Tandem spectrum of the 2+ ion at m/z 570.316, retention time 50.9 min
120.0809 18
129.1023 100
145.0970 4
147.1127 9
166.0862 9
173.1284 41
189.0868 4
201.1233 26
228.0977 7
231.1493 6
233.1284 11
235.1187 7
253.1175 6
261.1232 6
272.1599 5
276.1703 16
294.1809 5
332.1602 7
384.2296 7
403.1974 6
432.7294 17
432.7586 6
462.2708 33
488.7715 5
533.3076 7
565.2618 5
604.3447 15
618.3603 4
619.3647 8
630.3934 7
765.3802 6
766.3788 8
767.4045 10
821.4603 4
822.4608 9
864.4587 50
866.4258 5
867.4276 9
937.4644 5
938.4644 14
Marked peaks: 120.0809: imm. F; 129.1023: y1-H2O; 147.1127: y1; 276.1703: b2; 294.1809: y2; 332.1602: internal PYA; 403.1974: internal PYAA; 432.7294: y8++; 462.2708: y4; 533.3076: y5; 604.3447: y6; 767.4045: y7; 864.4587: y8
Candidate sequences:
- FKPYAAPAFK - 99%
PTMs: none; Elemental formula: C58H82N12O12; Intensity explained: 56%; Bonds covered: 7 of 9; Stretches of unproven order: F1-K2, P7-A8

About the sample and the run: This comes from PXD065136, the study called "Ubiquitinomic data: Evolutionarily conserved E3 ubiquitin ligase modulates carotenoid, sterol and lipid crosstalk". The sample under study is from Phaffia rhodozyma. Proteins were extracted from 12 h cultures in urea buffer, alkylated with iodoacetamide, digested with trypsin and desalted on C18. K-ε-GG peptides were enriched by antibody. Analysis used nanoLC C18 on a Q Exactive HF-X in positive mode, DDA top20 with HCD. The peptides result from digestion with trypsin. Instrument = Q Exactive HF-X; fragmentation = HCD.